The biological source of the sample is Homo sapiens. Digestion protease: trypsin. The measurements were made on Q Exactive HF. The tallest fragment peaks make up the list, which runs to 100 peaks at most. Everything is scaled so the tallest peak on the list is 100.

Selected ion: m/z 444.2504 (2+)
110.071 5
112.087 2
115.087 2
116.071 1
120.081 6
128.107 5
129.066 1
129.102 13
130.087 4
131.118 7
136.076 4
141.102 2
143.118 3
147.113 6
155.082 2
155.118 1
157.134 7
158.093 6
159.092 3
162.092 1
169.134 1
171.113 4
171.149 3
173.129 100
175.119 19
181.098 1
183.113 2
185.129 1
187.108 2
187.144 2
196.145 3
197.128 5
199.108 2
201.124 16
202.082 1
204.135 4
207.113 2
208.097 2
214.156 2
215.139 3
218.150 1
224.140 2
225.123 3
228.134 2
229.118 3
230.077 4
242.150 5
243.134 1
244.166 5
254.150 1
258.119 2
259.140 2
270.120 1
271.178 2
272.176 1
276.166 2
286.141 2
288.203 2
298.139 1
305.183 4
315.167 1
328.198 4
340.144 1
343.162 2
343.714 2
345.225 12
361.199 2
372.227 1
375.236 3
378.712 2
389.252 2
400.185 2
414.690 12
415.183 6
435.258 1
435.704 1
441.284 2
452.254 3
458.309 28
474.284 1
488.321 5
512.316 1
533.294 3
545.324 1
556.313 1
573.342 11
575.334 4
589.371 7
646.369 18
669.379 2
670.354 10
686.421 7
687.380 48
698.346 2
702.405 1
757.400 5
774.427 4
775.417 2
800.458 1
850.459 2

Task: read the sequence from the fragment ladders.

The precursor at m/z 444.2504 with charge 2+ has a neutral mass of 886.486 Da.

y ladder (C-terminus first), start = water + proton (19.018):
y1 175.119: +156.101 = R
y2 288.203: +113.084 = L/I
y3 345.225: +57.022 = G
y4 458.309: +113.084 = L/I
y5 573.342: +115.033 = D
y6 687.380: +114.038 = N
y7 800.458: +113.078 = L/I
From the last y ion to the intact peptide (MH+): 87.04 = S

With a proton (1.007) as the starting point, the b ladder from the N-terminus reads:
b2 201.124: +200.117 = possibly L/I + S, or T + V (order not shown)
b3 315.167: +114.043 = N

It matches SLNDLGLR, which is 886.487 Da by calculation. Caveat: nothing in these steps tells L from I.

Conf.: 0.99
What each peak is: 112.087 (imm R-NH3); 143.118 (internal-LG-CO); 158.093 (y1-NH3); 171.113 (internal-LG); 173.129 (a2); 175.119 (y1); 183.113 (b2-H2O); 201.124 (b2); 202.082 (internal-ND-CO); 228.134 (internal-LN); 229.118 (internal-DL); 230.077 (internal-ND); 271.178 (y2-NH3); 286.141 (internal-DLG); 288.203 (y2); 298.139 (b3-NH3); 315.167 (b3); 328.198 (y3-NH3); 343.162 (internal-LND); 345.225 (y3); 400.185 (internal-NDLG); 441.284 (y4-NH3); 458.309 (y4); 556.313 (y5-NH3); 573.342 (y5); 670.354 (y6-NH3); 687.380 (y6); 800.458 (y7)